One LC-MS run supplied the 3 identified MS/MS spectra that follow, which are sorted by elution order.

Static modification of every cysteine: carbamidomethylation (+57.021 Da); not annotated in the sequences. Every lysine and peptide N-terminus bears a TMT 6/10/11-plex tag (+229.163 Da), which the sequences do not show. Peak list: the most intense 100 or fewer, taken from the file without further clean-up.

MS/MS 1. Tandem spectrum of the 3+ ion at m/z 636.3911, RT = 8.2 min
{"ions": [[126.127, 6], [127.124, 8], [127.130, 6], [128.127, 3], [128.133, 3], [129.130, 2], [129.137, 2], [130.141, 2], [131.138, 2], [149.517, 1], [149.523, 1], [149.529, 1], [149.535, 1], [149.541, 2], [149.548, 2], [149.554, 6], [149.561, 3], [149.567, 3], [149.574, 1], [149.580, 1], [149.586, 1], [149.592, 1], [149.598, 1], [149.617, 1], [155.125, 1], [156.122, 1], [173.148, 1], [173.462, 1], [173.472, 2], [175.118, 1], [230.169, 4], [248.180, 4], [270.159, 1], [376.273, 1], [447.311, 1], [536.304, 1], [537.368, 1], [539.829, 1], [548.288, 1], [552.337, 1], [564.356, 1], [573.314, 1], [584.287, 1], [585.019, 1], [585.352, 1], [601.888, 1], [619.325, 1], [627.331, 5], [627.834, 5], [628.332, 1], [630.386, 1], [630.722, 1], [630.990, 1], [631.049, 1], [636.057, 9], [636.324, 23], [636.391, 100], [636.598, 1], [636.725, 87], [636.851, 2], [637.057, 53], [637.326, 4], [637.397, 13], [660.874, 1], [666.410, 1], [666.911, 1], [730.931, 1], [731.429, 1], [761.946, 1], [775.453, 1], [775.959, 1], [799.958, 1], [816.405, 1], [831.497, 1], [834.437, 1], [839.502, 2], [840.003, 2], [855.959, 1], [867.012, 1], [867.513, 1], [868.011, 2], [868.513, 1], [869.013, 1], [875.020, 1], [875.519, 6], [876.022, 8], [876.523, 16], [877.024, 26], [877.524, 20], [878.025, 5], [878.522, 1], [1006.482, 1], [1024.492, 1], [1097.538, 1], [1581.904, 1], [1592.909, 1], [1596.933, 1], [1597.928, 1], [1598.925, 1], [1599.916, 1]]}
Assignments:
636.391: precursor 3+
636.725: precursor 3+ isotope
637.057: precursor 3+ 2nd isotope
637.397: precursor 3+ 3rd isotope
127.124: tag reporter
126.127: tag reporter
127.130: tag reporter
230.169: whole tag
128.133: tag reporter
128.127: tag reporter
130.141: tag reporter
129.137: tag reporter
129.130: tag reporter
131.138: tag reporter
376.273: y(1)
730.931: b(6) 2+
666.410: b(5) 2+
630.386: precursor-H2O 3+
731.429: b(6) 2+ isotope
601.888: b(4) 2+
630.722: precursor-H2O 3+ isotope
834.437: y(5)
666.911: b(5) 2+ isotope
660.874: y(7) 2+
537.368: b(3) 2+
447.311: y(2)
Best hit: KKEEEEAK (90%)

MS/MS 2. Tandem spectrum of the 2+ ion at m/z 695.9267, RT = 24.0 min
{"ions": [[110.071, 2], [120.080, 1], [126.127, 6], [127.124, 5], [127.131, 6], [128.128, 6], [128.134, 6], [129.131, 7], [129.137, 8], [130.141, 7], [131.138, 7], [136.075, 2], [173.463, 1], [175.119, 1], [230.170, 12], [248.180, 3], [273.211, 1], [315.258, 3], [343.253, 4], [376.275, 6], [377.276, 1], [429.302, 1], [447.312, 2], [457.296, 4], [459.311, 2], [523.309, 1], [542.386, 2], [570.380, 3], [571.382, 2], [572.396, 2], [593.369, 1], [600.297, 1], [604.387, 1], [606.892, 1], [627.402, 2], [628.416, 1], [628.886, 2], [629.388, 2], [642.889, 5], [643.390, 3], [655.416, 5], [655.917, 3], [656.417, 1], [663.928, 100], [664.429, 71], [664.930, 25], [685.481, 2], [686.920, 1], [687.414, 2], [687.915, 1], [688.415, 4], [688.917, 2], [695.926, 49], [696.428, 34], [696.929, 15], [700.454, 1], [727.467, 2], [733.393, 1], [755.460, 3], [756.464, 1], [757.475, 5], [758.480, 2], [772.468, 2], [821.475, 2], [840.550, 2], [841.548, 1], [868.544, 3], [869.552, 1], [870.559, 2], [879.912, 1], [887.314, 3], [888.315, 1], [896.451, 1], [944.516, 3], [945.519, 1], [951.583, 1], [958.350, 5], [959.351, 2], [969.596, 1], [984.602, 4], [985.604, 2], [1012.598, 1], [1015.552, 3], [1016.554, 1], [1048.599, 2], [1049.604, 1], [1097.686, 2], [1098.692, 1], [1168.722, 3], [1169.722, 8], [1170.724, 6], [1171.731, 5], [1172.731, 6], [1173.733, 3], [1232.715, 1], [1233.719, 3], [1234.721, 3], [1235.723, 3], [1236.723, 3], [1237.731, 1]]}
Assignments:
663.928: precursor-CH4SO 2+
664.429: precursor-CH4SO 2+ isotope
695.926: precursor 2+
696.428: precursor 2+ isotope
664.930: precursor-CH4SO 2+ 2nd isotope
696.929: precursor 2+ 2nd isotope
230.170: whole tag
129.137: tag reporter
130.141: tag reporter
131.138: tag reporter
129.131: tag reporter
128.134: tag reporter
128.128: tag reporter
376.275: y(1)
127.131: tag reporter
126.127: tag reporter
127.124: tag reporter
757.475: y(5)-CH4SO
343.253: b(1)
984.602: y(7)-CH4SO
457.296: b(2)
755.460: b(5)
570.380: b(3)
315.258: a(1)
868.544: b(6)
459.311: y(2)-CH4SO
821.475: y(5)
985.604: y(7)-CH4SO isotope
572.396: y(3)-CH4SO
870.559: y(6)-CH4SO
542.386: a(3)
758.480: y(5)-CH4SO isotope
627.402: b(4)
840.550: a(6)
687.414: precursor-NH3 2+
571.382: b(3) isotope
1048.599: y(7)
727.467: a(5)
869.552: b(6) isotope
687.915: precursor-NH3 2+ isotope
756.464: b(5) isotope
429.302: a(2)
700.454: y(4)-CH4SO
686.920: precursor-H2O 2+
951.583: b(7)-CH4SO
1049.604: y(7) isotope
841.548: a(6) isotope
377.276: y(1) isotope
523.309: y(2)
Best hit: LNLGQLM[+15.9949]K (99%)

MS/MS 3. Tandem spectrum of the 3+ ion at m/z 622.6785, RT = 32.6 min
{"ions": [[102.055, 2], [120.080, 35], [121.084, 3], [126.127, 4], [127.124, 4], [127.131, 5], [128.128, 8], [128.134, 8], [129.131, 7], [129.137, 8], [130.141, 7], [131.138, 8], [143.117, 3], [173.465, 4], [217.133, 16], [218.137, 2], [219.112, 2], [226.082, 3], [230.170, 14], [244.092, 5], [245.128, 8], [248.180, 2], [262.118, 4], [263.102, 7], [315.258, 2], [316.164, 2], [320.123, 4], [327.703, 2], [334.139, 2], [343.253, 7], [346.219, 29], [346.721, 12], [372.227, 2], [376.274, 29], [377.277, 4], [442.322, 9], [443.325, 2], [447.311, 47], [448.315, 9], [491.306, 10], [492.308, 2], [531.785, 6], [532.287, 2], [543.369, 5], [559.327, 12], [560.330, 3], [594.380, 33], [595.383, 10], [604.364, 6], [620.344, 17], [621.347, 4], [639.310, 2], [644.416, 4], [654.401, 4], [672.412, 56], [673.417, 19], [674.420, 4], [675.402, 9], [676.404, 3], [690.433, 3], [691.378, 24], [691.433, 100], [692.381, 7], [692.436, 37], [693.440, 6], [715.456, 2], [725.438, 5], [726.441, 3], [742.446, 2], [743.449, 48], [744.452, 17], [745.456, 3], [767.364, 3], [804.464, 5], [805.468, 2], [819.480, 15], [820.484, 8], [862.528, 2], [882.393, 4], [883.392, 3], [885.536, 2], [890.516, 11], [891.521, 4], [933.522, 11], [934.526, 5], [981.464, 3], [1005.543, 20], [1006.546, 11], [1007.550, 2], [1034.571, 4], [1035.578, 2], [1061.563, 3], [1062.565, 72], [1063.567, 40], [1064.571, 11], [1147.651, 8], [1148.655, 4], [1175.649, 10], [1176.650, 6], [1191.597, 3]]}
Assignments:
1062.565: b(7)
672.412: b(4)
1063.567: b(7) isotope
120.080: immonium F
376.274: y(1)
691.378: y(4)
673.417: b(4) isotope
620.344: y(3)
819.480: b(5)
230.170: whole tag
559.327: b(3)
1064.571: b(7) 2nd isotope
933.522: b(6)
491.306: y(2)
1175.649: b(8)
820.484: b(5) isotope
129.137: tag reporter
128.134: tag reporter
131.138: tag reporter
128.128: tag reporter
1147.651: a(8)
130.141: tag reporter
692.381: y(4) isotope
129.131: tag reporter
1176.650: b(8) isotope
804.464: y(5)
934.526: b(6) isotope
127.131: tag reporter
377.277: y(1) isotope
126.127: tag reporter
621.347: y(3) isotope
1148.655: a(8) isotope
644.416: a(4)
654.401: b(4)-H2O
127.124: tag reporter
1034.571: a(7)
674.420: b(4) 2nd isotope
560.330: b(3) isotope
121.084: immonium F isotope
805.468: y(5) isotope
1035.578: a(7) isotope
492.308: y(2) isotope
102.055: immonium E
Best hit: SLELFNEIAEDK (99%)

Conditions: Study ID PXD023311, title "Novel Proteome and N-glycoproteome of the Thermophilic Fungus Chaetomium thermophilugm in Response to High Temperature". The origin of the sample is Thermochaetoides thermophila. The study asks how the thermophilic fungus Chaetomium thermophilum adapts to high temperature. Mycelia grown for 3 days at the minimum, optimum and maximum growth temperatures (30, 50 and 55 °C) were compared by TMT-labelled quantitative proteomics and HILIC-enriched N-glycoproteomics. Sample conditions: strain: CGMCC 3.17990; material: mycelium; medium: CCM medium; time: 3 days growth; temperature: 30, 50 and 55 °C mixed in one TMT set; fraction: 10. Protease used: trypsin. Setup: Q Exactive Plus, HCD.